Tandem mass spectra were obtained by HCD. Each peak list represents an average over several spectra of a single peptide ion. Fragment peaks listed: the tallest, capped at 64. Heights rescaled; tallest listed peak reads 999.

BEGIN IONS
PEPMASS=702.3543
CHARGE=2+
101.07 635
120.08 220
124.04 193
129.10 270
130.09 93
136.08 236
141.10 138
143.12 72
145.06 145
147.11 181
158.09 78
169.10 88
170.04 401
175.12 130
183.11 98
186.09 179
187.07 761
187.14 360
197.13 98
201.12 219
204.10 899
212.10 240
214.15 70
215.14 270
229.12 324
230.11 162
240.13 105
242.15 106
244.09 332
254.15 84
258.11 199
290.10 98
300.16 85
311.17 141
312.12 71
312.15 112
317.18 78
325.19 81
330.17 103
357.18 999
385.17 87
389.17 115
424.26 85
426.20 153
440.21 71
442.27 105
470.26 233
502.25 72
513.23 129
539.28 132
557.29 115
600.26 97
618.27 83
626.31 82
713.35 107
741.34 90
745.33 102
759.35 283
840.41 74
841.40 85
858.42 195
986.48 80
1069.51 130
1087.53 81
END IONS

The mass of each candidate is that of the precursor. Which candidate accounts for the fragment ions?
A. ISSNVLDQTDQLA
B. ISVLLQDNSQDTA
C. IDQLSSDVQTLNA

It is C, IDQLSSDVQTLNA. Count the b and y ions that match: 1 for A, 1 for B and 10 for C.

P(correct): 0.99
Explained peaks: [(204.10, "y2"), (317.18, "y3"), (229.12, "b2"), (357.18, "b3"), (470.26, "b4"), (557.29, "b5"), (759.35, "b7"), (858.42, "b8"), (986.48, "b9"), (1087.53, "b10"), (186.09, "y2-H2O"), (187.07, "y2-NH3"), (300.16, "y3-NH3"), (539.28, "b5-H2O"), (626.31, "b6-H2O"), (741.34, "b7-H2O"), (840.41, "b8-H2O"), (1069.51, "b10-H2O"), (201.12, "a2"), (442.27, "a4"), (187.14, "internal-TL-CO"), (197.13, "internal-TL-H2O"), (212.10, "internal-QT-H2O"), (214.15, "internal-QL-CO"), (215.14, "internal-TL"), (230.11, "internal-QT"), (242.15, "internal-QL"), (244.09, "internal-DQ"), (290.10, "internal-SSD"), (389.17, "internal-SSDV"), (101.07, "Imm-Q")]